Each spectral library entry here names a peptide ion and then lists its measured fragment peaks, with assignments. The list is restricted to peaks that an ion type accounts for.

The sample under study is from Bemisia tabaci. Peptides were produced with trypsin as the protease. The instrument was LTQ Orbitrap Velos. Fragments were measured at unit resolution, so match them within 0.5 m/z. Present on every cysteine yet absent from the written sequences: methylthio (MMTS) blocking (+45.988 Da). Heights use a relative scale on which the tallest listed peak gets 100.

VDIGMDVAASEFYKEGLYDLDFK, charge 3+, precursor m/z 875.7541
516.22(5) "b5"
631.31(5) "b6"
637.18(3) "y5"
695.93(6) "y11++"
730.35(6) "b7"
800.29(18) "y6"
804.51(45) "y21+++"
913.15(38) "y15++ or y7"
948.55(59) "y16++"
970.39(7) "y8"
995.06(5) "b18++"
998.02(26) "y17++"
1055.55(75) "y18++"
1099.62(14) "y9"
1100.60(4) "y9 iso1"
1120.88(18) "y19++"
1149.32(100) "y20++"
1166.57(8) "b21++"
1206.11(56) "y21++"
1263.67(16) "y22++"
Match probability: 0.99

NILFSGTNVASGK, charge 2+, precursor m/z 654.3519
200.07(14) "a2"
228.07(20) "b2"
291.34(12) "y3"
341.50(35) "b3"
362.39(11) "y4"
460.37(4) "a4"
461.36(4) "y5"
488.32(17) "b4"
489.29(3) "b4 iso1"
531.75(9) "y11-H2O++"
540.84(23) "y11++"
547.41(4) "a5"
575.22(24) "b5 or y6"
597.49(6) "y12++"
615.29(3) "b6-NH3"
645.48(59) "parent-H2O++"
676.34(9) "y7"
733.37(40) "y8"
734.41(7) "y8 iso1"
802.20(7) "y9-H2O"
820.38(73) "y9"
821.36(12) "y9 iso1"
946.40(10) "b9"
947.39(5) "b9 iso1"
949.35(6) "y10-H2O"
967.35(100) "y10"
968.31(22) "y10 iso1"
999.38(4) "b10-H2O"
1017.35(16) "b10"
1018.42(5) "b10 iso1"
1062.43(6) "y11-H2O"
1063.35(3) "y11-H2O iso1"
1080.42(86) "y11"
1081.40(22) "y11 iso1"
1104.37(9) "b11"
Match probability: 0.99

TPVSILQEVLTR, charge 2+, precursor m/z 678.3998
276.27(10) "y2"
298.33(14) "b3"
480.33(29) "b5-H2O"
481.35(6) "b5-H2O iso1"
488.33(23) "y4"
498.29(13) "b5"
579.29(7) "y10++"
583.32(4) "a6"
593.43(14) "b6-H2O"
611.36(19) "b6"
617.35(33) "y5"
618.43(8) "y5 iso1"
628.07(25) "y11++"
669.61(54) "parent-H2O++"
721.33(6) "b7-H2O"
727.44(4) "y6-H2O"
728.35(4) "y6-NH3"
739.41(8) "b7"
745.38(63) "y6"
746.39(25) "y6 iso1"
850.49(4) "b8-H2O"
858.42(100) "y7"
859.43(30) "y7 iso1"
868.34(10) "b8"
949.56(4) "b9-H2O"
967.47(14) "b9"
968.42(5) "b9 iso1"
971.50(28) "y8"
972.49(10) "y8 iso1"
1058.47(66) "y9"
1059.44(29) "y9 iso1"
1062.46(4) "b10-H2O"
1080.41(12) "b10"
1081.56(5) "b10 iso1"
1157.56(14) "y10"
1158.56(8) "y10 iso1"
Match probability: 0.99